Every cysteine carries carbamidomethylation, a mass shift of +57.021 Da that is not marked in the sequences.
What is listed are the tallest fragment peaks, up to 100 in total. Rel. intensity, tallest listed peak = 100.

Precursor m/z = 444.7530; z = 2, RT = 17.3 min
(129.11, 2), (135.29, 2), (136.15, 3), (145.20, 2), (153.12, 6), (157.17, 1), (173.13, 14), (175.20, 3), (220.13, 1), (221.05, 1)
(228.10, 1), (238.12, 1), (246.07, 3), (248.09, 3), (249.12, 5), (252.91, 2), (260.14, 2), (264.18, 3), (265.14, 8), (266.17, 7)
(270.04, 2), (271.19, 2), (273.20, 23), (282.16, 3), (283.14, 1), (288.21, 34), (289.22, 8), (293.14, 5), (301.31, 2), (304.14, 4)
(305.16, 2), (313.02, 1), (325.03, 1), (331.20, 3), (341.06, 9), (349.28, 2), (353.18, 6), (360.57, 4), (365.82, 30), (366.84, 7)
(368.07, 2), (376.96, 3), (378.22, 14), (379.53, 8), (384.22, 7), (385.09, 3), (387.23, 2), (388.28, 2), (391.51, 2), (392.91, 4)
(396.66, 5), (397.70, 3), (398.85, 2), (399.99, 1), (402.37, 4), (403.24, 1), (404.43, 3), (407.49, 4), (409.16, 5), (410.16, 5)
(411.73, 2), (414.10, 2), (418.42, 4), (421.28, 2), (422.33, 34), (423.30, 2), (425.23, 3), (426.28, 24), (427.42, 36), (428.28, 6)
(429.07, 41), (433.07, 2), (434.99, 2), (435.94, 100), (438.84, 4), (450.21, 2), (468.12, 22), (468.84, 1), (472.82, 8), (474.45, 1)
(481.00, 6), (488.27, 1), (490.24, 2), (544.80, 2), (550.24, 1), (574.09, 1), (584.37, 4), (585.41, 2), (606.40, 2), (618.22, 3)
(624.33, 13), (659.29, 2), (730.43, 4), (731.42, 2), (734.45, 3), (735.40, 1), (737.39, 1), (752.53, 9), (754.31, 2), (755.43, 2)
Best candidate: K[Label:13C(6)]FGNPGEK[Label:13C(6)]
Confidence in the match: low
Alternative assignments: none close
Matched peaks:
136.15	y1-NH3
153.12	y1
435.94	precursor-H2O(2+)

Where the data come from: The sample was obtained from Mus musculus. Conditions of this sample: treatment: pulsed SILAC heavy lysine diet. Proteins were cut into peptides with trypsin. MS2 fragmentation method: CID. Fragment m/z values are accurate only to about 0.5.